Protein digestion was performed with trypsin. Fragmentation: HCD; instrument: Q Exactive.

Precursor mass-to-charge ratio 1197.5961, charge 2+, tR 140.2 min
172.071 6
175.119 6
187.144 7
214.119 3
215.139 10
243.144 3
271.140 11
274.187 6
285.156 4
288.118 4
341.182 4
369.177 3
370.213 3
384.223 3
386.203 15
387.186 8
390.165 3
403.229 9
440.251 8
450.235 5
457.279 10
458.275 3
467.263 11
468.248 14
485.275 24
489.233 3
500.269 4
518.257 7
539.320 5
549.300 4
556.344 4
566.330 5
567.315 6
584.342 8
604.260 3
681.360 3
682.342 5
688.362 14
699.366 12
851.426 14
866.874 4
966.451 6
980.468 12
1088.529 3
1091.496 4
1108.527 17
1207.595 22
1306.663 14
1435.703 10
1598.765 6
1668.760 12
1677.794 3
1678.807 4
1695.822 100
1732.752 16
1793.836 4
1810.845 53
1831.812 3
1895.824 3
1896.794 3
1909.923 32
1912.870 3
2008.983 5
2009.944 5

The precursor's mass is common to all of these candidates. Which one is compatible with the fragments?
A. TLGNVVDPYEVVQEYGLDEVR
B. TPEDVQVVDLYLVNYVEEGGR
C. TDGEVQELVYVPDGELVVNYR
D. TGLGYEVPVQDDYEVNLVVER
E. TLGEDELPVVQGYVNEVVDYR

Choice A, TLGNVVDPYEVVQEYGLDEVR. Count of matched b and y ions: 22 for A, 1 for B, 1 for C, 2 for D and 2 for E.

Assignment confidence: firm
Identified fragments: 172.07 internal GN; 175.12 y1; 187.14 a2; 214.12 internal NV; 215.14 b2; 271.14 internal GNV; 274.19 y2; 285.16 internal LGN; 369.18 b4-NH3; 384.22 internal LGNV; 386.20 b4; 390.17 internal PYE; 403.23 y3; 457.28 a5; 467.26 b5-H2O; 468.25 b5-NH3; 485.28 b5; 489.23 internal PYEV; 518.26 y4; 556.34 a6; 566.33 b6-H2O; 567.32 b6-NH3; 584.34 b6; 681.36 b7-H2O; 682.34 b7-NH3; 688.36 y6; 699.37 b7; 851.43 y7; 980.47 y8; 1088.53 b10; 1091.50 y9-NH3; 1108.53 y9; 1207.60 y10; 1306.66 y11; 1435.70 y12; 1598.77 y13; 1678.81 y14-NH3; 1695.82 y14; 1793.84 y15-NH3; 1810.85 y15; 1909.92 y16; 2008.98 y17